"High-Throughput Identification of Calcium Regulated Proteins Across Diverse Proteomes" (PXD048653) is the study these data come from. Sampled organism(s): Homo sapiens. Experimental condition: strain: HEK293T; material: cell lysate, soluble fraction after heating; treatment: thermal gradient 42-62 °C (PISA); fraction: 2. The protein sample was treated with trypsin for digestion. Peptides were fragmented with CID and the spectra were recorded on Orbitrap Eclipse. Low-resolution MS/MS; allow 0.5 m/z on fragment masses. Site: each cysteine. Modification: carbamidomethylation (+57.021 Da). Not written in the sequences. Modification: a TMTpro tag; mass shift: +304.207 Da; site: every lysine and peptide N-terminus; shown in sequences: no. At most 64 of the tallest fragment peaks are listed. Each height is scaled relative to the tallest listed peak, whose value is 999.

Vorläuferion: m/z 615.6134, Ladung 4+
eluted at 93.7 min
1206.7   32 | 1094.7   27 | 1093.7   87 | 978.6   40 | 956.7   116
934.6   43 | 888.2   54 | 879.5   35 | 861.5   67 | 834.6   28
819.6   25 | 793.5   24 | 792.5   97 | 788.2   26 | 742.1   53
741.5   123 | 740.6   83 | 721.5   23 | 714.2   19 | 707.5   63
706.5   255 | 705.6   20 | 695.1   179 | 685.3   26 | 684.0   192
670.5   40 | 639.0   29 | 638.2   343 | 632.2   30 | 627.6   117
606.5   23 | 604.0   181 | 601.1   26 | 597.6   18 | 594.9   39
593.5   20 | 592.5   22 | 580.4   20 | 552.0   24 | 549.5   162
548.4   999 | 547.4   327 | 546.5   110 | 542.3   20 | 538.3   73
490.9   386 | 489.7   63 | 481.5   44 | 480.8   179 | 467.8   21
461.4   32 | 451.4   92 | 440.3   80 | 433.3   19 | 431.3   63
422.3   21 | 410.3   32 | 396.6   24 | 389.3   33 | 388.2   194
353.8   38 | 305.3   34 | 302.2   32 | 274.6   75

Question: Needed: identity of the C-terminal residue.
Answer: K, that is, lysine.

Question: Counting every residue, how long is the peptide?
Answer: The peptide has 14 residues.

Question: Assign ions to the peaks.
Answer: 451.4: y1+ | 548.4: y2+ | 490.9: y3++ | 627.6: y5++ | 741.5: y7++ | 834.6: y9++ | 721.5: b4+ | 792.5: b5+ | 879.5: b6+ | 440.3: b6++ | 978.6: b7+ | 1093.7: b8+ | 547.4: b8++ | 1206.7: b9+ | 604.0: b9++ | 740.6: b11++ | 956.7: b12++ | 480.8: b7-H2O++ | 594.9: b9-H2O++ | 592.5: a3+ | 684.0: b10++ or y6++ | 549.5: y2+ isotope | 793.5: b5+ isotope | 1094.7: b8+ isotope

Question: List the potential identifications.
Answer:
1. SLDTASVDLCIKPK (99%)

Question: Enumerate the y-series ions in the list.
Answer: y1, y2, y3, y5, y7 and y9.